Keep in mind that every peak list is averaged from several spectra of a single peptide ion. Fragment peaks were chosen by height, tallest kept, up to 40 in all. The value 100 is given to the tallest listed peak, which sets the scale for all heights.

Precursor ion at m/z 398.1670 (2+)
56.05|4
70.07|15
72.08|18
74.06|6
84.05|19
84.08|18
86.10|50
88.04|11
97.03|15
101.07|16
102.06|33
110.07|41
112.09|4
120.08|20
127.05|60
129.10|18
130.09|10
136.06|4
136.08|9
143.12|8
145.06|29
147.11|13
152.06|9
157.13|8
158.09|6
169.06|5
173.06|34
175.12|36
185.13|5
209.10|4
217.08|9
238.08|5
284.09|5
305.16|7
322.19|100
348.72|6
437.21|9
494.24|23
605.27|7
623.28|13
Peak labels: [(175.12, "y1 +R"), (322.19, "y2 +F"), (437.21, "y3 +D"), (494.24, "y4 +G"), (623.28, "y5 +E"), (173.06, "b2 +GD"), (158.09, "y1-NH3"), (305.16, "y2-NH3"), (605.27, "y5-H2O"), (284.09, "b3-H2O"), (145.06, "a2"), (84.05, "imm(E-H2O)"), (88.04, "imm(D)"), (102.06, "imm(E)"), (112.09, "imm(R-NH3)"), (120.08, "imm(F)")]
First choice: GDEGDFR (confidence 99%)
PTMs: none
Explained intensity: 50%
Backbone bonds with an ion: 5 of 6
Protein: Erythronate-4-phosphate dehydrogenase (pdxB, P05459)
Organism: Escherichia coli
Residues the ladder does not order: G1-D2

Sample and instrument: Sample organism: Escherichia coli. How were the ions fragmented? By HCD.